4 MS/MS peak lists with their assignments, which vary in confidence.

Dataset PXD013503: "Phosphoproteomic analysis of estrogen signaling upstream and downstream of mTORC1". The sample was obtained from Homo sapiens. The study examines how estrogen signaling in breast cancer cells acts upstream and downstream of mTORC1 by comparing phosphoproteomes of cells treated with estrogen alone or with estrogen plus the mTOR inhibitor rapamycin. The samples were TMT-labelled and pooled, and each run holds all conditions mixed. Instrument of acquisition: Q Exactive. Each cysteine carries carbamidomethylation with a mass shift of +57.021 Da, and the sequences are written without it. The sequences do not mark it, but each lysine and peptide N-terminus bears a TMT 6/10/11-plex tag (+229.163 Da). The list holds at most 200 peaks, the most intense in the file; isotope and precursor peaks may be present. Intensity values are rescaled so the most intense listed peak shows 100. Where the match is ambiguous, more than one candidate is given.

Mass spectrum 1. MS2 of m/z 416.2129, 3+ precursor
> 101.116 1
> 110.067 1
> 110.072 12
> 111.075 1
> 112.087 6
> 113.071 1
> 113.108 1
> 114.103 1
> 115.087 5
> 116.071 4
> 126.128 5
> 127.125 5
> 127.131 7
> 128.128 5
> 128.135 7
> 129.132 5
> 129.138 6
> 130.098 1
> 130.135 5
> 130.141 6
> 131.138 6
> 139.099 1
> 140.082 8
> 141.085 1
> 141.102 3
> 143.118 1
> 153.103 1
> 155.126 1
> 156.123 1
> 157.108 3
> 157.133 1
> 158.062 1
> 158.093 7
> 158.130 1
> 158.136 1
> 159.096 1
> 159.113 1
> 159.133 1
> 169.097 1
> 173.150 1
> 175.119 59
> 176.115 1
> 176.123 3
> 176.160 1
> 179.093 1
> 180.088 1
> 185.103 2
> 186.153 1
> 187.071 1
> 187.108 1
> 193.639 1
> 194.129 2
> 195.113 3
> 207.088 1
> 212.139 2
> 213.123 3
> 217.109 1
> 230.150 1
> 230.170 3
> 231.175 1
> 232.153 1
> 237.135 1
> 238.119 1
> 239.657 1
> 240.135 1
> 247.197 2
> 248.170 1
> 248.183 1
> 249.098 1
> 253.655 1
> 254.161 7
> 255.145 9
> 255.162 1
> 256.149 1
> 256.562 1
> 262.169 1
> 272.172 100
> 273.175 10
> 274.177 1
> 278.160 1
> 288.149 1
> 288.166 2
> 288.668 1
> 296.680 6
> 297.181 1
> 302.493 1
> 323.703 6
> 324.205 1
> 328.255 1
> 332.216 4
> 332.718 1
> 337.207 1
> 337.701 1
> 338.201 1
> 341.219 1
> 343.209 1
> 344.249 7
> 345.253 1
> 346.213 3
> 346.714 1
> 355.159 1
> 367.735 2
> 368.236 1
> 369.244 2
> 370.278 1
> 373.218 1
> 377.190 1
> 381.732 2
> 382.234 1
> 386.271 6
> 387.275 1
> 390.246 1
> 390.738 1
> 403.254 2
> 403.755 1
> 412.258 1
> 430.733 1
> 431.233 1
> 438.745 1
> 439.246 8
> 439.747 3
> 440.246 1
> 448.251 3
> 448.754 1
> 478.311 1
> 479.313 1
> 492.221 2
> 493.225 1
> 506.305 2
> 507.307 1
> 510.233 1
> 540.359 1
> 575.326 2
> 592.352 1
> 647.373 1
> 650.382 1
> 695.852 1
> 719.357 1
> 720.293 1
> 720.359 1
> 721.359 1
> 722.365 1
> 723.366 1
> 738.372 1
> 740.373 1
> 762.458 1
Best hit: none found

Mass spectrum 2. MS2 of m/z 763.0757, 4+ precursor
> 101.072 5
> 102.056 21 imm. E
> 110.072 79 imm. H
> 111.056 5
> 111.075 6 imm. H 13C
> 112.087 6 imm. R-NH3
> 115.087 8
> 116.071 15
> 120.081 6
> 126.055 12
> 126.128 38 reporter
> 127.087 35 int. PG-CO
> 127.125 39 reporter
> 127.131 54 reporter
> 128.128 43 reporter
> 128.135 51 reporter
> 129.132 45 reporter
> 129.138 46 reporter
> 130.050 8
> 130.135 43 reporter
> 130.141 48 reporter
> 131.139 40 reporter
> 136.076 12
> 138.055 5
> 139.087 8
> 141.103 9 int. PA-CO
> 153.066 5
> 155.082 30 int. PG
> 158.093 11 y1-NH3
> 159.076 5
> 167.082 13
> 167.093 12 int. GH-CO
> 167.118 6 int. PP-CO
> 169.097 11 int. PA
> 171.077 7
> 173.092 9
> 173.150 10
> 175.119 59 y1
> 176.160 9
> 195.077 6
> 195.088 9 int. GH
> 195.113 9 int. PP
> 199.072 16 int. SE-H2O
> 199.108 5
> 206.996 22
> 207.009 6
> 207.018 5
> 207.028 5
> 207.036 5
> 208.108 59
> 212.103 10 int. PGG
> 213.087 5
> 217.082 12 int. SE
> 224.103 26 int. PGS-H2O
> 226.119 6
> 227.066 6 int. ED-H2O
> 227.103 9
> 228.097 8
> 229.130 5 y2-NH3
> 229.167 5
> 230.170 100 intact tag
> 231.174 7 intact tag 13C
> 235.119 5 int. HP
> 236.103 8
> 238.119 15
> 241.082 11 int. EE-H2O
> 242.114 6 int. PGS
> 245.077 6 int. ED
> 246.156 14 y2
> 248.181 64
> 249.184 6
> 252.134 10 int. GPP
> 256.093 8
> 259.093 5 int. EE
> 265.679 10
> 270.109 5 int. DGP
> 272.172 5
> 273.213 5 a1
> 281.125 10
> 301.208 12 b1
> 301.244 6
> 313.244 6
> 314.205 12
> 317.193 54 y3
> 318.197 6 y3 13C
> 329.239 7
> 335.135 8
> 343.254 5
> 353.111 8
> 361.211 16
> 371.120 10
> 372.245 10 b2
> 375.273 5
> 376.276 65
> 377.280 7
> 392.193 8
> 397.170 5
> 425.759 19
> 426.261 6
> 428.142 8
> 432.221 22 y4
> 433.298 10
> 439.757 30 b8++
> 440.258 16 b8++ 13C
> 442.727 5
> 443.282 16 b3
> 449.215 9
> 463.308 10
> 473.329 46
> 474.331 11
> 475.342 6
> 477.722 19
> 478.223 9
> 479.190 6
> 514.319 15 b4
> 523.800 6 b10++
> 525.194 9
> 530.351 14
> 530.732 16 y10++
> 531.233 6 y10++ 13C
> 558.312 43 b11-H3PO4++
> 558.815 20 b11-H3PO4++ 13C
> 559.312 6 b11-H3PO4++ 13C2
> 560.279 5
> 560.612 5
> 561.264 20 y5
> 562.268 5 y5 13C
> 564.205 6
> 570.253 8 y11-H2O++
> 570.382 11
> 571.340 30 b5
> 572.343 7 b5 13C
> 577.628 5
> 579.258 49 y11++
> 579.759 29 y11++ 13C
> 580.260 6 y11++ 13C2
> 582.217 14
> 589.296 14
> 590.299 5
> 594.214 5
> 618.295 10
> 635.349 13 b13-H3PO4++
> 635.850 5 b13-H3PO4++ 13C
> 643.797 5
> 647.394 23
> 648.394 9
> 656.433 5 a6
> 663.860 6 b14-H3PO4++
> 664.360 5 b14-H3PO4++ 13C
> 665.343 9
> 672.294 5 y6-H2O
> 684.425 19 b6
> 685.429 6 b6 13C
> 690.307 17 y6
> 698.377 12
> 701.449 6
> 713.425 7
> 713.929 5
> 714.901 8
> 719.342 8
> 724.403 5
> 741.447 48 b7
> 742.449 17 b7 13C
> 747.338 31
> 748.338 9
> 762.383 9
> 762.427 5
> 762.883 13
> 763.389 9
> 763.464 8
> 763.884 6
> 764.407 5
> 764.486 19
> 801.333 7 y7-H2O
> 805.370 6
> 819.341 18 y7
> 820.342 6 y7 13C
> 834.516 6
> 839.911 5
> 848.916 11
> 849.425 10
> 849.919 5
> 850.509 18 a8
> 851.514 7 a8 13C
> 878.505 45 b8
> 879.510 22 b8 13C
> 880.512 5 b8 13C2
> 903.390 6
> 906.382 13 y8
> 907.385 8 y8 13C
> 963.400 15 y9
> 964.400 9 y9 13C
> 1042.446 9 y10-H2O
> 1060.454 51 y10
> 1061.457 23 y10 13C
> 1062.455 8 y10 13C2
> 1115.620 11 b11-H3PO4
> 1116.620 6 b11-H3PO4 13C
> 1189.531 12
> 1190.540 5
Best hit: AAAAGLGHPAS(ph)PGGS(ph)EDGPPGSEEEDAAR
Confidence in the match: high

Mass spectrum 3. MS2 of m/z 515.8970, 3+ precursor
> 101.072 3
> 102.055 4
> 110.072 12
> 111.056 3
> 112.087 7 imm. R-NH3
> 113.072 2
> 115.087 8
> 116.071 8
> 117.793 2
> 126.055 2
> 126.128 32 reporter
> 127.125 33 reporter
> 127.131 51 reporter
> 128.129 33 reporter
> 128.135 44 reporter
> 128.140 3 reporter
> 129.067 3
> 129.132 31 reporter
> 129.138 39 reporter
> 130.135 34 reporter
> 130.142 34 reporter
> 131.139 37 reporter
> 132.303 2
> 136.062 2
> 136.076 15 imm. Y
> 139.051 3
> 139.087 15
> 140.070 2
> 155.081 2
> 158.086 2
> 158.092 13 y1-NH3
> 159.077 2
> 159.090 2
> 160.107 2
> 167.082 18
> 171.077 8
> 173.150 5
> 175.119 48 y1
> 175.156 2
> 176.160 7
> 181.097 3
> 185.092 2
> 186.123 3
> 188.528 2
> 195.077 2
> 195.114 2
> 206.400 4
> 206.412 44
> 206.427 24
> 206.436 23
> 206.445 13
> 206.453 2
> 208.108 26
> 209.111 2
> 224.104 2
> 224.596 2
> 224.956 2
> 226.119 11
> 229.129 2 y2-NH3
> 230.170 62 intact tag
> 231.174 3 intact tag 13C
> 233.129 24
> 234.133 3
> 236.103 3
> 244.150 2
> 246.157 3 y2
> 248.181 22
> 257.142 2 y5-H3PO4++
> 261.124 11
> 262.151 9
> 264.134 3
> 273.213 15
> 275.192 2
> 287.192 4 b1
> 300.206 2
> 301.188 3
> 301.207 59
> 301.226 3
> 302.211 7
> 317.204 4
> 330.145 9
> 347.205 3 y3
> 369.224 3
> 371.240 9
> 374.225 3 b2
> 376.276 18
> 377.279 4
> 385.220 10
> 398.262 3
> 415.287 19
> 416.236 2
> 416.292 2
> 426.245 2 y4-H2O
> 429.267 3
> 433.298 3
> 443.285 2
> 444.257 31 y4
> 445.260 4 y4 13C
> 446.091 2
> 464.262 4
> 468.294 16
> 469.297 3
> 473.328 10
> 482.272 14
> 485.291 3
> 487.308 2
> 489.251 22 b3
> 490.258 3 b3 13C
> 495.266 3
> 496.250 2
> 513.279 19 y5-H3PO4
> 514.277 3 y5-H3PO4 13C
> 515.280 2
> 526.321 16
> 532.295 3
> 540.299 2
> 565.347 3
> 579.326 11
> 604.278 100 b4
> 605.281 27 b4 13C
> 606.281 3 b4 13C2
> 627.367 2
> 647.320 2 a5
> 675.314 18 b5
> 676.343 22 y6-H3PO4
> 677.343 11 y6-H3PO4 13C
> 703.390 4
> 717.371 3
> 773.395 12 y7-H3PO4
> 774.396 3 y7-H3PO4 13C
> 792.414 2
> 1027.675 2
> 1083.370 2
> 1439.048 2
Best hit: GSDDAPYS(ph)PTAR
Confidence in the match: high

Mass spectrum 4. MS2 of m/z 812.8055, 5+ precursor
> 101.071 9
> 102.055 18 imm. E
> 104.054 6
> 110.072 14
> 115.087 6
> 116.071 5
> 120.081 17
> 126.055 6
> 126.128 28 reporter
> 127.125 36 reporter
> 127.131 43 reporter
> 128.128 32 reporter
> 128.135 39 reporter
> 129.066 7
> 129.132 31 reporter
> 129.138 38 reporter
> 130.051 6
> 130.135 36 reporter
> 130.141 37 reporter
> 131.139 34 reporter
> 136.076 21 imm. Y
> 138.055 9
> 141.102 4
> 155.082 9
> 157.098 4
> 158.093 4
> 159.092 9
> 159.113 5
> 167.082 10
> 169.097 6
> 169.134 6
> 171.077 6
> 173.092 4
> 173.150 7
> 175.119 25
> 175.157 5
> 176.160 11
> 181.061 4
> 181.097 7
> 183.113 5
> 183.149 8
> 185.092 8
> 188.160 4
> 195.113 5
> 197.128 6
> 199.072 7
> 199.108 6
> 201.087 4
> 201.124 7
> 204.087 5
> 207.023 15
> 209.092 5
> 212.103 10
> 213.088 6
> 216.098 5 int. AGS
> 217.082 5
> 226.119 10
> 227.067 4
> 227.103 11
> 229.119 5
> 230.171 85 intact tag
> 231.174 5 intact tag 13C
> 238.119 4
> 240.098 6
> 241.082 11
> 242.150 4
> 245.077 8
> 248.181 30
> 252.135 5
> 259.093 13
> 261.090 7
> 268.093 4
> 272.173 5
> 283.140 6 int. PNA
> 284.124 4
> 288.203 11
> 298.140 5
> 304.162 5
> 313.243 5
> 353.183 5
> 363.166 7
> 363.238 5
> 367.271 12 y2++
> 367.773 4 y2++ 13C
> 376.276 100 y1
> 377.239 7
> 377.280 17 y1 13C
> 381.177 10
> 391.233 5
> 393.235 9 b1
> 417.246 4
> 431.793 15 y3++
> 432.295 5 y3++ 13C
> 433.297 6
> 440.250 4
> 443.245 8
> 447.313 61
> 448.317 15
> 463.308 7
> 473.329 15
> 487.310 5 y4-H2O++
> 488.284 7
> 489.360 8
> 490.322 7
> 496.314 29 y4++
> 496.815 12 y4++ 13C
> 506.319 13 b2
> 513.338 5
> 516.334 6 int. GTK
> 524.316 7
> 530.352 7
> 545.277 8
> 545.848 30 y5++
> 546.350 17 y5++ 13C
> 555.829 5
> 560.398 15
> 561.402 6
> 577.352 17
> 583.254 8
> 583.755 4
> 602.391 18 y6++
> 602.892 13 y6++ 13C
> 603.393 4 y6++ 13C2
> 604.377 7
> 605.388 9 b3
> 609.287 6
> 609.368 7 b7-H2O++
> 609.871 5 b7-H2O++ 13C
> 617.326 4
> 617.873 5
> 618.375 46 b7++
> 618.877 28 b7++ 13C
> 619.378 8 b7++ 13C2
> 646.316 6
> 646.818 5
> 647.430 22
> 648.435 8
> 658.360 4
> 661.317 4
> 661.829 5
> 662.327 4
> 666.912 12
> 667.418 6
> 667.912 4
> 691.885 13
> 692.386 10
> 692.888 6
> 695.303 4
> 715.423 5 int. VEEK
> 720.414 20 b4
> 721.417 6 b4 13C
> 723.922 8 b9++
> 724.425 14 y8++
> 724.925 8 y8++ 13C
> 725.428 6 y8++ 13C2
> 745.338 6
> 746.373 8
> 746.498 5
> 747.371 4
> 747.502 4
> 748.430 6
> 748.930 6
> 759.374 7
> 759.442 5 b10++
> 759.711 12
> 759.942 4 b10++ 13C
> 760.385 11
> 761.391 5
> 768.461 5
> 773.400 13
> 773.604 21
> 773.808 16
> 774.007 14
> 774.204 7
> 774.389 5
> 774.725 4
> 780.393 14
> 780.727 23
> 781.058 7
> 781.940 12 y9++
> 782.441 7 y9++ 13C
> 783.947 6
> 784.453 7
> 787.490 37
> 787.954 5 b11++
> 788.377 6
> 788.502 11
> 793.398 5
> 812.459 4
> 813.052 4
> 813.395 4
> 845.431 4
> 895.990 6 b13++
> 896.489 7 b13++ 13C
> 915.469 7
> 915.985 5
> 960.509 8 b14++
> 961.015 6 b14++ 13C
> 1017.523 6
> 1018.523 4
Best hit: YLVDGTKPNAGSEEIS(ph)S(ph)EDDELVEEKK at M+2
Confidence in the match: medium
Other contenders: YLVDGTKPNAGS(ph)EEIS(ph)SEDDELVEEKK at M+2 [very low]; YLVDGTKPNAGS(ph)EEISS(ph)EDDELVEEKK at M+2 [very low]
Localization is not certain.